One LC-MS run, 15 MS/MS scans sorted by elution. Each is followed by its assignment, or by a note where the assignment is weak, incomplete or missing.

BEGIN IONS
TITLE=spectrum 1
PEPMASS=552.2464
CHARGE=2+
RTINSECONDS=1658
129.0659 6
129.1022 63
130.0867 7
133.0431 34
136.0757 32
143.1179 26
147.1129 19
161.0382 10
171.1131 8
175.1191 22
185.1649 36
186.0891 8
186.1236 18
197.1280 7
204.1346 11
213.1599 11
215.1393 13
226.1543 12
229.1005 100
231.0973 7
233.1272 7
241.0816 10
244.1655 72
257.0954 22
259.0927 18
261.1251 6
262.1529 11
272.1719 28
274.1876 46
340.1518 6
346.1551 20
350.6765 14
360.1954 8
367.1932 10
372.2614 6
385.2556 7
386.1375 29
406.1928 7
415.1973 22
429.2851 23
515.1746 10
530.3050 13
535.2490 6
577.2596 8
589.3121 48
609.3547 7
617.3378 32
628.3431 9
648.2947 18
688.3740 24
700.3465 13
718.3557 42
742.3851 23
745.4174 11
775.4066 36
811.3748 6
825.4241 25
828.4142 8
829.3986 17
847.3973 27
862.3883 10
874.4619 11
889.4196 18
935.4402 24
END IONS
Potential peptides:
#1 C[+39.9949]IEEC[+57.0215]GKPK | 75%
Measured neutral mass: 1102.478 Da
Fragment assignments: 129.1022 is y(1)-H2O; 130.0867 is y(1)-NH3; 133.0431 is immonium C(cam); 147.1129 is y(1); 226.1543 is y(2)-H2O; 229.1005 is a(2); 244.1655 is y(2); 257.0954 is b(2); 346.1551 is internal C[+57.0215]GK; 350.6765 is y(6)-H2O++; 372.2614 is y(3); 386.1375 is b(3); 415.1973 is y(7)-H2O++; 429.2851 is y(4); 589.3121 is y(5); 700.3465 is y(6)-H2O; 718.3557 is y(6); 847.3973 is y(7)

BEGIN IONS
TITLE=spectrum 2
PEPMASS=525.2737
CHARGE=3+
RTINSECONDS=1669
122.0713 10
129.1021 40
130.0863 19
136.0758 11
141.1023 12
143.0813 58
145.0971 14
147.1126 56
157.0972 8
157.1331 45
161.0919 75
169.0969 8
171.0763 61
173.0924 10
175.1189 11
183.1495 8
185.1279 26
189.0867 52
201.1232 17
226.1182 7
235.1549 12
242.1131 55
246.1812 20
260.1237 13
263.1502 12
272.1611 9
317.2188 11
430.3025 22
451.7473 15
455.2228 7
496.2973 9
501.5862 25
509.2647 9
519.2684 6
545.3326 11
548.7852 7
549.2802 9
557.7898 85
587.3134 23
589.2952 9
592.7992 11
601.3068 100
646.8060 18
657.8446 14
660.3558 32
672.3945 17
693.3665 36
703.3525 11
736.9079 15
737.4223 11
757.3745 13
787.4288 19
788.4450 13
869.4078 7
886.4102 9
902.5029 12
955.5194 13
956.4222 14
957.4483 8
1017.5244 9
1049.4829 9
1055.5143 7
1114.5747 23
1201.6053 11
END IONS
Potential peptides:
#1 STAISPDNKN[+0.9840]DIAVK | 98%
Explained intensity: 70%
Measured neutral mass: 1572.799 Da
Fragment assignments: 129.1021 is y(1)-H2O; 130.0863 is y(1)-NH3; 145.0971 is internal TA-CO; 147.1126 is y(1); 157.1331 is internal AI-CO; 161.0919 is a(2); 171.0763 is b(2)-H2O; 173.0924 is internal TA; 185.1279 is internal AI; 189.0867 is b(2); 201.1232 is internal IS; 242.1131 is b(3)-H2O; 246.1812 is y(2); 260.1237 is b(3); 272.1611 is internal AIS; 317.2188 is y(3); 430.3025 is y(4); 451.7473 is y(8)++; 455.2228 is internal PDNK; 509.2647 is y(9)++; 519.2684 is p-H2O+++; 545.3326 is y(5); 548.7852 is y(10)-H2O++; 549.2802 is y(10)-NH3++; 557.7898 is y(10)++; 592.7992 is y(11)-NH3++; 601.3068 is y(11)++; 657.8446 is y(12)++; 660.3558 is y(6); 693.3665 is y(13)++; 788.4450 is y(7); 1017.5244 is y(9); 1114.5747 is y(10); 1201.6053 is y(11)

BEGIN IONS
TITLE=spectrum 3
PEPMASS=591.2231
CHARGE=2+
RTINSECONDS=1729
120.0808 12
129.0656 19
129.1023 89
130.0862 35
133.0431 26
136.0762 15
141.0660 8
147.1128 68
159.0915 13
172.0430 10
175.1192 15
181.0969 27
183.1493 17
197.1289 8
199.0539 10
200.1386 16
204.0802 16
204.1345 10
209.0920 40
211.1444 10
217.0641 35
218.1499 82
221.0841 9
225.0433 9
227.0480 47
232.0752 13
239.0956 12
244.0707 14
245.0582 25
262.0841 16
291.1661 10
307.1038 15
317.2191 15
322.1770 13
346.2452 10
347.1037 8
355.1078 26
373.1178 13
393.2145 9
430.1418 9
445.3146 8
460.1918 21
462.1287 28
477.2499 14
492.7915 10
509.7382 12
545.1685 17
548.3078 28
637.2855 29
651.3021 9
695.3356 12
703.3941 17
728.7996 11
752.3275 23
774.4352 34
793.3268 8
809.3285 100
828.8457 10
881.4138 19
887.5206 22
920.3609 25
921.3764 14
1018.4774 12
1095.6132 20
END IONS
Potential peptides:
#1 C[+57.0215]TQ[-17.0265]GDC[+57.0215]C[+57.0215]VAK | 70%
Measured neutral mass: 1180.432 Da
Fragment assignments: 129.1023 is y(1)-H2O; 130.0862 is y(1)-NH3; 133.0431 is a(1); 147.1128 is y(1); 200.1386 is y(2)-H2O; 218.1499 is y(2); 262.0841 is b(2); 317.2191 is y(3); 355.1078 is b(3)-H2O; 373.1178 is b(3); 430.1418 is b(4); 477.2499 is y(4); 545.1685 is b(5); 637.2855 is y(5); 809.3285 is y(7); 920.3609 is y(8)

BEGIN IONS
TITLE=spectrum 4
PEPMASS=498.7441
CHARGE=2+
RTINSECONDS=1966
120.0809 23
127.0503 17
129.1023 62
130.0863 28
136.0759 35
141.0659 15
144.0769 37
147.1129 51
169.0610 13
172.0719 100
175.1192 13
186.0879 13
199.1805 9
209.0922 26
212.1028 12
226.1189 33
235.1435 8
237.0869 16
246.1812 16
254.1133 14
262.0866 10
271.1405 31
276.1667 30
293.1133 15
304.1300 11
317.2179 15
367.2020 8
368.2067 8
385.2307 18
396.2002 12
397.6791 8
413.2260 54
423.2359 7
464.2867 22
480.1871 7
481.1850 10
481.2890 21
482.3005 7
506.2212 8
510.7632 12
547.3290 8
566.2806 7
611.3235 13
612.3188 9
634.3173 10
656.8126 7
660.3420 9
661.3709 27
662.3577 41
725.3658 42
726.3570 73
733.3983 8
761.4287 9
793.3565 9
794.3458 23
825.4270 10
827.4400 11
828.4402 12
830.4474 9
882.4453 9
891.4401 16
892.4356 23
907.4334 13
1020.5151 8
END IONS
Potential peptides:
#1 NGVN[+0.9840]M[+15.9949]FAVK | 99%
Explained intensity: 39%
Measured neutral mass: 995.474 Da
Fragment assignments: 120.0809 is immonium F; 129.1023 is y(1)-H2O; 130.0863 is y(1)-NH3; 144.0769 is a(2); 147.1129 is y(1); 172.0719 is b(2); 246.1812 is y(2); 254.1133 is b(3)-NH3; 271.1405 is b(3); 317.2179 is y(3); 464.2867 is y(4); 611.3235 is y(5); 726.3570 is y(6); 882.4453 is y(8)

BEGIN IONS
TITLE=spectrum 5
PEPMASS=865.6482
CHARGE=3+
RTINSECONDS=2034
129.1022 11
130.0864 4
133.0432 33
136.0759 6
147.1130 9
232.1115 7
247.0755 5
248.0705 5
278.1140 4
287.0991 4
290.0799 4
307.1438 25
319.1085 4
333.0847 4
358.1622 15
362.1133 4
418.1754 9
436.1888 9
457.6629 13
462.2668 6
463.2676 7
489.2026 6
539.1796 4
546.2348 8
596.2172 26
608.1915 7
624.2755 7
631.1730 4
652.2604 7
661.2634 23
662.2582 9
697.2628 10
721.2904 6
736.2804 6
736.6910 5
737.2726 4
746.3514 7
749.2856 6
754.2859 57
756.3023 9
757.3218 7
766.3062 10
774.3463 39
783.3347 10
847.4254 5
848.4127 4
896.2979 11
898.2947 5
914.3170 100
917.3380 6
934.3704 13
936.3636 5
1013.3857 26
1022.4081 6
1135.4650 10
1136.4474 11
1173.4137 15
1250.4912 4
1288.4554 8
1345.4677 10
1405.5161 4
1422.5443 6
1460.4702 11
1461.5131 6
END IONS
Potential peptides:
#1 KDNGMDIC[+57.0215]SNN[+0.9840]GDC[+57.0215]VC[+57.0215]GTC[+57.0215]EC[+57.0215]K | 80%
#2 KDNGMDIC[+57.0215]SN[+0.9840]NGDC[+57.0215]VC[+57.0215]GTC[+57.0215]EC[+57.0215]K | 15%
The peaks do not settle the modification site.
Measured neutral mass: 2593.923 Da
Fragment assignments, taking the likeliest candidate: 129.1022 is y(1)-H2O; 130.0864 is y(1)-NH3; 133.0432 is immonium C(cam); 147.1130 is y(1); 247.0755 is internal MD; 248.0705 is internal C[+57.0215]S; 287.0991 is internal DNG; 290.0799 is internal C[+57.0215]E; 307.1438 is y(2); 319.1085 is internal C[+57.0215]GT; 333.0847 is internal GDC[+57.0215]; 362.1133 is internal C[+57.0215]SN; 418.1754 is y(3)-H2O; 436.1888 is y(3); 457.6629 is y(7)++; 546.2348 is b(5); 596.2172 is y(4); 661.2634 is b(6); 697.2628 is y(5); 736.2804 is y(6)-H2O; 746.3514 is a(7); 754.2859 is y(6); 757.3218 is b(7)-NH3; 774.3463 is b(7); 896.2979 is y(7)-H2O; 914.3170 is y(7); 934.3704 is b(8); 1013.3857 is y(8); 1135.4650 is b(10); 1173.4137 is y(9); 1250.4912 is b(11); 1288.4554 is y(10); 1345.4677 is y(11); 1405.5161 is b(13)-NH3; 1422.5443 is b(13)

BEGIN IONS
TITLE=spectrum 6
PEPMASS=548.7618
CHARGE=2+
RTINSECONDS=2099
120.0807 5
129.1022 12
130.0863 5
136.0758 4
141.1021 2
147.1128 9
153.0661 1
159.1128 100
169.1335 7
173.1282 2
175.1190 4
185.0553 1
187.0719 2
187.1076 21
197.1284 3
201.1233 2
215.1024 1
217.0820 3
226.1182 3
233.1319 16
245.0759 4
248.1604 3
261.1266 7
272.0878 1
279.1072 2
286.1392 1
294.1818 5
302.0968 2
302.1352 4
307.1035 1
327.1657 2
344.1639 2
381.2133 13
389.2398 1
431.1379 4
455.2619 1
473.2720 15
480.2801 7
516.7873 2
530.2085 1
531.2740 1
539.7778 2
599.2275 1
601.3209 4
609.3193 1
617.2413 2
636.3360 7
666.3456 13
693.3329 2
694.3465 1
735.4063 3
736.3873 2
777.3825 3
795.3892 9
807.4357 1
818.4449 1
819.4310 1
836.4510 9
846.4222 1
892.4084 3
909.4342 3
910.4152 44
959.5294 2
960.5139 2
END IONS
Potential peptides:
#1 SVN[+0.9840]EGEVSFK | 99%
Explained intensity: 68%
Measured neutral mass: 1095.509 Da
Fragment assignments: 120.0807 is immonium F; 129.1022 is y(1)-H2O; 130.0863 is y(1)-NH3; 147.1128 is y(1); 159.1128 is a(2); 187.0719 is internal EG; 187.1076 is b(2); 215.1024 is internal VN[+0.9840]; 217.0820 is internal N[+0.9840]E-CO; 245.0759 is internal N[+0.9840]E; 286.1392 is internal GEV; 294.1818 is y(2); 302.0968 is internal N[+0.9840]EG; 302.1352 is b(3); 381.2133 is y(3); 431.1379 is internal N[+0.9840]EGE; 480.2801 is y(4); 599.2275 is b(6)-H2O; 609.3193 is y(5); 617.2413 is b(6); 666.3456 is y(6); 777.3825 is y(7)-H2O; 795.3892 is y(7); 892.4084 is y(8)-H2O; 910.4152 is y(8)

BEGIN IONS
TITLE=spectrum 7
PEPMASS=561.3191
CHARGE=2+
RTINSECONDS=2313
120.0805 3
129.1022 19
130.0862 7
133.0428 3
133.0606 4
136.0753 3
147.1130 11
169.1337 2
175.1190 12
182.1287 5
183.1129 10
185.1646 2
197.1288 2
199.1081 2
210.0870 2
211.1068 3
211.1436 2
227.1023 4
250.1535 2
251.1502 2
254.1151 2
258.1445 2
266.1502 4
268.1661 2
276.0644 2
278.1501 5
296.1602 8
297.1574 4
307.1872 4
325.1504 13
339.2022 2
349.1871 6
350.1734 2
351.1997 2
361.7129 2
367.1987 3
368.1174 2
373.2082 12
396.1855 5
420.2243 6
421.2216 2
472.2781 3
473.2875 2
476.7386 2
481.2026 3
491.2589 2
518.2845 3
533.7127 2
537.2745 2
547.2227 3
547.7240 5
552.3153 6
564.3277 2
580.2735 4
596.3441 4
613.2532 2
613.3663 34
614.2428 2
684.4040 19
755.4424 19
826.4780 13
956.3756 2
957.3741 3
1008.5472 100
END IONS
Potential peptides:
#1 LQ[-17.0265]AAAAPLVER | 70%
Measured neutral mass: 1120.624 Da
Fragment assignments: 175.1190 is y(1); 197.1288 is a(2); 211.1436 is internal PL; 254.1151 is internal Q[-17.0265]AA; 268.1661 is a(3); 278.1501 is b(3)-H2O; 296.1602 is b(3); 307.1872 is y(5)++; 325.1504 is internal Q[-17.0265]AAA; 339.2022 is a(4); 349.1871 is b(4)-H2O; 350.1734 is b(4)-NH3; 367.1987 is b(4); 420.2243 is b(5)-H2O; 491.2589 is b(6)-H2O; 552.3153 is p-H2O++; 596.3441 is y(5)-NH3; 613.3663 is y(5); 684.4040 is y(6); 755.4424 is y(7); 826.4780 is y(8); 1008.5472 is y(10)

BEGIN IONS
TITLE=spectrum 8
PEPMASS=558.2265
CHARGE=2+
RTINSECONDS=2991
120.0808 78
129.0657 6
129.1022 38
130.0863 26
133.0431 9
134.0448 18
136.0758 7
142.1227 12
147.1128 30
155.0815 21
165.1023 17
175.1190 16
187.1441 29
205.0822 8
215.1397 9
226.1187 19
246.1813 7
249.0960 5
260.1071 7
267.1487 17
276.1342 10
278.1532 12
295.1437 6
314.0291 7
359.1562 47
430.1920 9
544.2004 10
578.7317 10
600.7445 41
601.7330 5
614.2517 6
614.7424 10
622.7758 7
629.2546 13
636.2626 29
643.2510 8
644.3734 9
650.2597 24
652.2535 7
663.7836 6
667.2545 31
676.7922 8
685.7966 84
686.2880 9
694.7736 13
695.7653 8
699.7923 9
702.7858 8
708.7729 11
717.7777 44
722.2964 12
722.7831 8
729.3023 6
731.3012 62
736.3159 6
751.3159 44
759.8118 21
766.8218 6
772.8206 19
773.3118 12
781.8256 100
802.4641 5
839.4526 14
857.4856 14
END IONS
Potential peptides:
#1 FFSSGC[+57.0215]APGAD | 75%
Measured neutral mass: 1114.438 Da
Fragment assignments: 120.0808 is immonium F; 133.0431 is immonium C(cam); 134.0448 is y(1); 205.0822 is y(2); 267.1487 is a(2); 295.1437 is b(2); 359.1562 is y(4); 430.1920 is y(5)

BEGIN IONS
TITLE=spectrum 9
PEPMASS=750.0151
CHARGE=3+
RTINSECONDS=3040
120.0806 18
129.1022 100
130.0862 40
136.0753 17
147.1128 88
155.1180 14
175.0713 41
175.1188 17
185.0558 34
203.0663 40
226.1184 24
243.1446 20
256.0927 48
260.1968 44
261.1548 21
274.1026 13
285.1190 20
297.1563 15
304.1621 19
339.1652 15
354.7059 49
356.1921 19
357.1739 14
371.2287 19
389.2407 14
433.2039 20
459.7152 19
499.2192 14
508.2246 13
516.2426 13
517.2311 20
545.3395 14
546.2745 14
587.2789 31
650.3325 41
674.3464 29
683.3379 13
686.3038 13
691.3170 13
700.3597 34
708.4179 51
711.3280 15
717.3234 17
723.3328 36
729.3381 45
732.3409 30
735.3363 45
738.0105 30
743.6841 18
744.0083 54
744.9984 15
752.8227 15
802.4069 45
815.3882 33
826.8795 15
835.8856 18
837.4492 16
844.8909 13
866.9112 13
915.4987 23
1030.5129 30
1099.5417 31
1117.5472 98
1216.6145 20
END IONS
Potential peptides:
#1 DSANKALDQLDDTEYRELK, carrying an aluminium ion in place of three protons (+23.958 Da) at an undetermined site | 90%
Measured neutral mass: 2247.023 Da
Fragment assignments: 129.1022 is y(1)-H2O; 130.0862 is y(1)-NH3; 136.0753 is immonium Y; 147.1128 is y(1); 175.0713 is a(2); 185.0558 is b(2)-H2O; 203.0663 is b(2); 243.1446 is internal NK; 256.0927 is b(3)-H2O; 260.1968 is y(2); 274.1026 is b(3); 354.7059 is y(5)++; 357.1739 is internal LDQ; 371.2287 is y(3)-H2O; 389.2407 is y(3); 499.2192 is b(5)-NH3; 516.2426 is b(5); 545.3395 is y(4); 587.2789 is b(6); 683.3379 is b(7)-NH3; 700.3597 is b(7); 717.3234 is y(11)++; 744.0083 is p-H2O+++; 815.3882 is b(8); 837.4492 is y(6); 866.9112 is y(14)++

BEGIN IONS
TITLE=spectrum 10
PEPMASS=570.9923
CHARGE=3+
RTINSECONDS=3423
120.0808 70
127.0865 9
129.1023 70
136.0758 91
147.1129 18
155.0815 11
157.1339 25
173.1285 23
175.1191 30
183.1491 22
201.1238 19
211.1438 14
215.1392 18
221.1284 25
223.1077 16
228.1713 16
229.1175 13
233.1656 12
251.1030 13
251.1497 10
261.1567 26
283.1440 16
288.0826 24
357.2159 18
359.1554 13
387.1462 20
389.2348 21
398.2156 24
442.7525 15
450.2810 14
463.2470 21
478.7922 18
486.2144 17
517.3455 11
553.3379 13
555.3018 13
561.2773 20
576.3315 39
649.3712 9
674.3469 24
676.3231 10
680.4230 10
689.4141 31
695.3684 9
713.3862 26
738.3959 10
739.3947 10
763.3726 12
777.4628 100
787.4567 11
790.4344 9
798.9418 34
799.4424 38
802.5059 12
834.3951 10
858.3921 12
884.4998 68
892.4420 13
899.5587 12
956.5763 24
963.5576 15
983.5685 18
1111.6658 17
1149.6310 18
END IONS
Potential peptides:
#1 LN[+0.9840]GDVVKVPLLYHNK via the M+1 peak | 90%
Explained intensity: 37%
Measured neutral mass: 1709.955 Da (M+1 peak)
Fragment assignments: 129.1023 is y(1)-H2O; 136.0758 is immonium Y; 147.1129 is y(1); 201.1238 is a(2); 229.1175 is b(2); 261.1567 is y(2); 288.0826 is internal N[+0.9840]GD; 398.2156 is y(3); 442.7525 is y(7)++; 561.2773 is y(4); 738.3959 is internal PLLYHN; 739.3947 is internal PLLYHN isotope; 787.4567 is y(6); 790.4344 is y(14)-NH3++; 798.9418 is y(14)++; 799.4424 is y(14)++ isotope; 884.4998 is y(7); 983.5685 is y(8); 1111.6658 is y(9)

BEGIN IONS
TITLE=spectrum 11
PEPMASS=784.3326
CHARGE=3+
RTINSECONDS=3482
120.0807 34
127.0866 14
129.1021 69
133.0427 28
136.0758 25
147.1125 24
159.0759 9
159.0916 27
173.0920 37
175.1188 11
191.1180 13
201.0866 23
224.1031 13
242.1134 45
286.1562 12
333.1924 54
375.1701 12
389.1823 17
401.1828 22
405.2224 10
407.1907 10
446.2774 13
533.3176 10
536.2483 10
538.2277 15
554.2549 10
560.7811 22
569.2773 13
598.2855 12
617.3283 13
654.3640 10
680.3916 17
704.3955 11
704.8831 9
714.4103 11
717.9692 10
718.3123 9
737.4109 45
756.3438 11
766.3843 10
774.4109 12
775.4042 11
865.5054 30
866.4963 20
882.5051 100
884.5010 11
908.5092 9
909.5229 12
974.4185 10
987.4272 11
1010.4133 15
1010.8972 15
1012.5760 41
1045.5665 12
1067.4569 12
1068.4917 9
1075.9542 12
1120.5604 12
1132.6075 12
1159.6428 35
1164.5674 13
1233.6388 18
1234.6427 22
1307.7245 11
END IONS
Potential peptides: unidentified
Measured neutral mass: 2349.976 Da

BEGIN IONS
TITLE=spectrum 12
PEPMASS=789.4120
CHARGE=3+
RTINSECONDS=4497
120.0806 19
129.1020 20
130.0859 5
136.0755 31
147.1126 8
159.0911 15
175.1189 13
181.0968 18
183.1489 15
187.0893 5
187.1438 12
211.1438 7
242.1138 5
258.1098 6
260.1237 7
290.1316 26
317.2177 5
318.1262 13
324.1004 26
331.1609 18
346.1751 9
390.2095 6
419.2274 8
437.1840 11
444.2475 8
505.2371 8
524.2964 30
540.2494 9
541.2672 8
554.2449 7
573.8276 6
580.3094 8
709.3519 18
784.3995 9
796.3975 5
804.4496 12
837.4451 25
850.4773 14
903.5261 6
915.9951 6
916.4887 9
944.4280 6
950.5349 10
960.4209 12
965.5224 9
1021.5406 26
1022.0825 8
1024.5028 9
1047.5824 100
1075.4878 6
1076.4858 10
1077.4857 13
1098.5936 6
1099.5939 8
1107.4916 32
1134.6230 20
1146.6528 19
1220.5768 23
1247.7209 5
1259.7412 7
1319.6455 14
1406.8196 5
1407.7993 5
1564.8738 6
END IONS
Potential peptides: not identified
Measured neutral mass: 2365.214 Da

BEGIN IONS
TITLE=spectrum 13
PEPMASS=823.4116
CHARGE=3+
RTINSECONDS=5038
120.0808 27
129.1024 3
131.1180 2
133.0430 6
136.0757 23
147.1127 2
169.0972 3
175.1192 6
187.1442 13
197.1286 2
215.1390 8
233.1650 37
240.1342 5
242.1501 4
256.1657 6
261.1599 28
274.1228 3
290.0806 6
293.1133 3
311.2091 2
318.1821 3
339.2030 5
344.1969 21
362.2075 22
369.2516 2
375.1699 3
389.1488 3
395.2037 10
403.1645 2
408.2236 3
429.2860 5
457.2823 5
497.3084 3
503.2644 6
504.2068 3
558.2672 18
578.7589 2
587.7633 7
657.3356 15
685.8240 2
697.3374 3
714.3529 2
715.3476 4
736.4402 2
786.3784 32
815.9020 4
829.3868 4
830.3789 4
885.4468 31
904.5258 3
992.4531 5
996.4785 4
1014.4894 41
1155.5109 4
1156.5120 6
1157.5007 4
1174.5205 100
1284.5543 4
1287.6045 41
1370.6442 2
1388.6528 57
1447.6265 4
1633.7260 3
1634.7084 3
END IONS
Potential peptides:
#1 VGVLQPAAVSVYEYYDQT[-18.0106]PC[+57.0215]VK | 25%
#2 VGVLQPAAVSVYEYYD[-18.0106]QTPC[+57.0215]VK | 15%
The peaks do not settle the modification site.
Measured neutral mass: 2467.213 Da
Fragment assignments, taking the likeliest candidate: 129.1024 is a(2); 133.0430 is immonium C(cam); 136.0757 is immonium Y; 147.1127 is y(1); 256.1657 is b(3); 369.2516 is b(4); 497.3084 is b(5); 503.2644 is y(4); 697.3374 is y(6)-NH3; 714.3529 is y(6); 736.4402 is b(8); 829.3868 is y(7); 904.5258 is b(10)-H2O; 992.4531 is y(8); 1155.5109 is y(9); 1156.5120 is y(9) isotope; 1284.5543 is y(10); 1447.6265 is y(11); 1633.7260 is y(13)

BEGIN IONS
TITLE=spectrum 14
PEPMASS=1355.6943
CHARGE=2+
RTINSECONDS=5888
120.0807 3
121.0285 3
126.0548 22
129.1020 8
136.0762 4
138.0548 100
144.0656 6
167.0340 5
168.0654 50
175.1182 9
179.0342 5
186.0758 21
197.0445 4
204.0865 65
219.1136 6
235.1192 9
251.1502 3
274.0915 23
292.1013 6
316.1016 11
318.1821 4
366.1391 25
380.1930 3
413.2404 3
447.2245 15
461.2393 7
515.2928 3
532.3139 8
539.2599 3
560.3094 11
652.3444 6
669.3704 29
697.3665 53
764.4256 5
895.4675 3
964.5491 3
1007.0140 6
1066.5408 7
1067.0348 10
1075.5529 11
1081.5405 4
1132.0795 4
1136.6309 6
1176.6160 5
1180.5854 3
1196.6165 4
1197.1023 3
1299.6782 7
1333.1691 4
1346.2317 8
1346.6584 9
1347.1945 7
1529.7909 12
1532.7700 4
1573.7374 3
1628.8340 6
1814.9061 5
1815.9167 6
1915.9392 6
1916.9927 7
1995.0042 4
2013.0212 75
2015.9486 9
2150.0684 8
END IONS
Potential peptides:
#1 FAVELHPTGEVTEYTATVAYELLR via the M+1 peak | 99%
Explained intensity: 45%
Measured neutral mass: 2709.374 Da (M+1 peak)
Fragment assignments: 120.0807 is immonium F; 136.0762 is immonium Y; 175.1182 is y(1); 219.1136 is b(2); 318.1821 is b(3); 380.1930 is internal ELH; 413.2404 is internal AVEL; 447.2245 is b(4); 532.3139 is a(5); 560.3094 is b(5); 669.3704 is a(6); 697.3665 is b(6); 764.4256 is y(6); 895.4675 is b(8); 964.5491 is y(8); 1007.0140 is y(18)++; 1066.5408 is y(19)-H2O++; 1067.0348 is y(19)-NH3++; 1075.5529 is y(19)++; 1081.5405 is b(10); 1132.0795 is y(20)++; 1136.6309 is y(10); 1180.5854 is b(11); 1196.6165 is y(21)++; 1299.6782 is y(11); 1346.6584 is p-NH3++; 1529.7909 is y(13); 1573.7374 is b(14); 1628.8340 is y(14); 1814.9061 is y(16); 1815.9167 is y(16) isotope; 1915.9392 is y(17); 1995.0042 is y(18)-H2O; 2013.0212 is y(18); 2150.0684 is y(19)

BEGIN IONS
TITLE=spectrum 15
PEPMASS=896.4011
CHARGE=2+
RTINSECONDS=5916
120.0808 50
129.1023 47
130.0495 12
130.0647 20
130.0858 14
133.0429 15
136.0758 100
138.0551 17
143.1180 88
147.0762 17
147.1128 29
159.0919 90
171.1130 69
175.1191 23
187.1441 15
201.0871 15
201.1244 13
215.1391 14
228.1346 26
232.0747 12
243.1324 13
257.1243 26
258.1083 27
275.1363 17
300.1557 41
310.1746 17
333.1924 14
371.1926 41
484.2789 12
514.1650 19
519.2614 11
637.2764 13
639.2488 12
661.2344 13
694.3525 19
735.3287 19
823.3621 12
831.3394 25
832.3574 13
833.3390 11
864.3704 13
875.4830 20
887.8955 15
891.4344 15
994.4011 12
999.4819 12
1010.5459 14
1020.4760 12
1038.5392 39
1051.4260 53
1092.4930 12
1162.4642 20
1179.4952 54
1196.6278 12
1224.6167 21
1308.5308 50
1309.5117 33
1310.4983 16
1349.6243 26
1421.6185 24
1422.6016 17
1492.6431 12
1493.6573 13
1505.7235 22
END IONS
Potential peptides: unidentified
Measured neutral mass: 1790.788 Da

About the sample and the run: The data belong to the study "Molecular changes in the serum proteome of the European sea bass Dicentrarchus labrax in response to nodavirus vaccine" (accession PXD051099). The sample material stems from Dicentrarchus labrax. Serum proteins run briefly into SDS-PAGE, excised as a single band, trypsin digested; peptides separated by reverse-phase nanoLC (Vanquish Neo) and analysed label-free on an Orbitrap Exploris 480. Conditions of this sample: material: blood serum. Cleaved with trypsin. Measurements were performed with Orbitrap Exploris 480 as the instrument.